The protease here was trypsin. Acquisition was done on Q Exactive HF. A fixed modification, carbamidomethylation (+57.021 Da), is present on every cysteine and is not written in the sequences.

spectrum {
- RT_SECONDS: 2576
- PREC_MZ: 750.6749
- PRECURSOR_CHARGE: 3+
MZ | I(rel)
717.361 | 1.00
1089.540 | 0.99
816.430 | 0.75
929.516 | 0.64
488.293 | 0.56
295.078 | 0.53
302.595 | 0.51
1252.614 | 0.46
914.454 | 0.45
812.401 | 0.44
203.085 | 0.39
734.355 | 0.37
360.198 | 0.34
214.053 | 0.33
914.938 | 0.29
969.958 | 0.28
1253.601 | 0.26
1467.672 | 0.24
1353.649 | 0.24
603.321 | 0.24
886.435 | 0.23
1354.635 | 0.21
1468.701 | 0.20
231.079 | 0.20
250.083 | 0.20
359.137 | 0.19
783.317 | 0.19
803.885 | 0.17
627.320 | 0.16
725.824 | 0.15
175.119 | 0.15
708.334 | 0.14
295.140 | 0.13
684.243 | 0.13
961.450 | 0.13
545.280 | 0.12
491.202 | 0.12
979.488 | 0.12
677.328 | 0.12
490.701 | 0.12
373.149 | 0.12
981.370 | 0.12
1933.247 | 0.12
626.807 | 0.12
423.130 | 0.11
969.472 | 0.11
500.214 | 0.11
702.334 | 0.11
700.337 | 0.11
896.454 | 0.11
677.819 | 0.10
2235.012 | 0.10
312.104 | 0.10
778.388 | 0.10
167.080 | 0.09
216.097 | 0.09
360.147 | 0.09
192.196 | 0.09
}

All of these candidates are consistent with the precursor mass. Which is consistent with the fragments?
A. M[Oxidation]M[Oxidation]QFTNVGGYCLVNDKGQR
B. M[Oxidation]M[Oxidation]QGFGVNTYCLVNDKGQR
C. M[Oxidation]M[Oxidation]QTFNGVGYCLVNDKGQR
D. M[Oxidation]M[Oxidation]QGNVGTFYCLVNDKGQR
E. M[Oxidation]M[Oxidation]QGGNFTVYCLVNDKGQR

Option B, M[Oxidation]M[Oxidation]QGFGVNTYCLVNDKGQR. The matched b and y ions number 14 for A, 21 for B, 14 for C, 15 for D and 14 for E.

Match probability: 99%
Interpreted peaks: y6 (717.361), y9 (1089.540), y7 (816.430), y8 (929.516), y4 (488.293), b2 (295.078), y10 (1252.614), y16^2+ (914.454), y14^2+ (812.401), y12^2+ (734.355), y3 (360.198), y17-17^2+ (969.958), y12 (1467.672), y11 (1353.649), y5 (603.321), b2-64 (231.079), b3-64 (359.137), b7 (783.317), y14-17^2+ (803.885), y1 (175.119), b6 (684.243), y9^2+ (545.280), y11^2+ (677.328), b9-17 (981.370), y10^2+ (626.807), b3 (423.130), y17-18^2+ (969.472), y6-17 (700.337), NT internal (216.097)